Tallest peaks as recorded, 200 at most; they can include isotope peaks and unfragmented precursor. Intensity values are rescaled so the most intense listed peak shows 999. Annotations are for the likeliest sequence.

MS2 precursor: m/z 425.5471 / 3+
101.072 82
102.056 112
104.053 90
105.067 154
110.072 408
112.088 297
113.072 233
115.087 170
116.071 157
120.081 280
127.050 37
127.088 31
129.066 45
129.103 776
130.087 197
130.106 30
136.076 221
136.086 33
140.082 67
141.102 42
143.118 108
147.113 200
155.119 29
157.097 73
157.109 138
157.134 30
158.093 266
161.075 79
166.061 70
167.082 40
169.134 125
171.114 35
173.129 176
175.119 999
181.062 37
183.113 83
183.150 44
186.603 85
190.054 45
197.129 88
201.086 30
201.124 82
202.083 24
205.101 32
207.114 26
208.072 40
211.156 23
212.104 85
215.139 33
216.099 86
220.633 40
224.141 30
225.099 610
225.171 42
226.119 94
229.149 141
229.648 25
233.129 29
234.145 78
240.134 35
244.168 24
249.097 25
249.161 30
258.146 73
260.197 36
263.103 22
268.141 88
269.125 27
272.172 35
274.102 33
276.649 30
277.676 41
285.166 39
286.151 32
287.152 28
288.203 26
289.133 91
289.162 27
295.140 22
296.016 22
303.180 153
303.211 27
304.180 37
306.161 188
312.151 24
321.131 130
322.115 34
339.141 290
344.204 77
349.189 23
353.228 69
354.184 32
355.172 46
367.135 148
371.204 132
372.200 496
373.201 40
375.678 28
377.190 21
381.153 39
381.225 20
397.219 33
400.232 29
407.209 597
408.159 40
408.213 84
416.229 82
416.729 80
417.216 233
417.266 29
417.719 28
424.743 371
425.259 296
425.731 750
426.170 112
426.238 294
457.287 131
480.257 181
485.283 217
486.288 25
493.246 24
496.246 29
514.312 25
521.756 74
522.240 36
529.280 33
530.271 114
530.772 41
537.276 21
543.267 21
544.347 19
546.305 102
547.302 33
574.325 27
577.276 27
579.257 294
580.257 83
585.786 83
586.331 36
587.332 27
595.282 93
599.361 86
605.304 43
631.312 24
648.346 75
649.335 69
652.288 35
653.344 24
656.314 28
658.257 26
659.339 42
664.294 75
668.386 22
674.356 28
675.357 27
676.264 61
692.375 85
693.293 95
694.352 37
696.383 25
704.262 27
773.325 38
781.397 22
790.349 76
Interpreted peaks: 175.119 y1 +R, 306.161 y2 +M, 407.209 y3 +T, 522.240 y4 +D, 579.257 y5 +G, 693.293 y6 +N, 790.349 y7 +P, 530.271 y9 2+ +RL, 216.099 b2 +SQ, 372.200 b3 +R, 186.603 b3 2+, 485.283 b4 +L, 696.383 b6 +PN, 157.109 y1-H2O, 158.093 y1-NH3, 289.133 y2-NH3, 676.264 y6-NH3, 773.325 y7-NH3, 521.756 y9-NH3 2+, 585.786 y10-NH3 2+, 354.184 b3-H2O, 355.172 b3-NH3, 344.204 a3, 457.287 a4, 668.386 a6, 269.125 internal-PNG, 274.102 internal-GDT, 101.072 immonium Q, 104.053 immonium M, 112.088 immonium R-NH3, 373.201 b3 13C, 408.213 y3 13C, 486.288 b4 13C, 530.772 y9 2+ 13C, 580.257 y5 13C
Rank 1: SQRLPNGDTMR
How sure: almost certain
Theoretical neutral mass: 1273.6197 Da
Bonds covered: 9 of 10
Organism: Neurospora crassa
Neutral mass: 1273.619 Da
Order taken from the database: S1-Q2

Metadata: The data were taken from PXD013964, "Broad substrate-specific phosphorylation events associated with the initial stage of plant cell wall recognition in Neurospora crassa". The sample comes from Neurospora crassa. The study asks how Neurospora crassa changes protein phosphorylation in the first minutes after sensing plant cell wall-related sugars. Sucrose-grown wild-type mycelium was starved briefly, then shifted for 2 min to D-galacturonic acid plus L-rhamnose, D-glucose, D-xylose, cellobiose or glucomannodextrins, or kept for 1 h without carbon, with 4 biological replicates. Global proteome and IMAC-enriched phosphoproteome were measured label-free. Sample conditions: strain: FGSC 2489; genotype: wild type; medium: Vogel's salts, pre-grown on 2% sucrose; treatment: D-xylose; dose: 2 mM; time: 2 minute. Proteolysis was carried out with trypsin. MS/MS acquired on Q Exactive.